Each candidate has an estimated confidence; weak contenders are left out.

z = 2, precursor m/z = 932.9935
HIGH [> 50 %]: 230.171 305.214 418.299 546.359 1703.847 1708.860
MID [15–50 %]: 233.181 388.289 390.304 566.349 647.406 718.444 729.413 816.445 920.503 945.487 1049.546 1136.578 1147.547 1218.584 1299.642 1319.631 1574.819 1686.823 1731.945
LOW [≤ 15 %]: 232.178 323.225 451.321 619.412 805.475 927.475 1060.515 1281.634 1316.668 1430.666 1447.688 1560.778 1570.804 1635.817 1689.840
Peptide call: [TMTpro]-LQTASDESYK[TMTpro]D
Confidence: very high, 99%
Modifications: a TMTpro tag on the N-terminus and a TMTpro tag on K10 | Calculated monoisotopic mass: 1863.9711 Da | Explained intensity: 65% | From protein: Spectrin alpha chain, non-erythrocytic 1 (SPTAN1, Q13813) | Location: 1571-1581
Assignments: 566.349 y(2) +K[TMTpro]D, 729.413 y(3) +Y, 816.445 y(4) +S, 945.487 y(5) +E, 1060.515 y(6) +D, 1147.547 y(7) +S, 1218.584 y(8) +A, 1319.631 y(9) +T, 1447.688 y(10) +Q, 418.299 b(1) +[TMTpro]-L, 546.359 b(2) +Q, 647.406 b(3) +T, 718.444 b(4) +A, 805.475 b(5) +S, 920.503 b(6) +D, 1049.546 b(7) +E, 1136.578 b(8) +S, 1299.642 b(9) +Y, 1731.945 b(10) +K[TMTpro], 927.475 y(5)-H2O, 1430.666 y(10)-NH3, 1281.634 b(9)-H2O, 390.304 a(1), 619.412 a(3), 305.214 tag ion

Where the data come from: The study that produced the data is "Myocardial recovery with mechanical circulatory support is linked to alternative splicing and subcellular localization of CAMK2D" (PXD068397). Sample from Homo sapiens. Enzymatic digestion was performed using trypsin. Acquisition instrument: Q Exactive HF-X. Processing: isotope clusters collapsed and converted to charge 1; other peaks left as measured.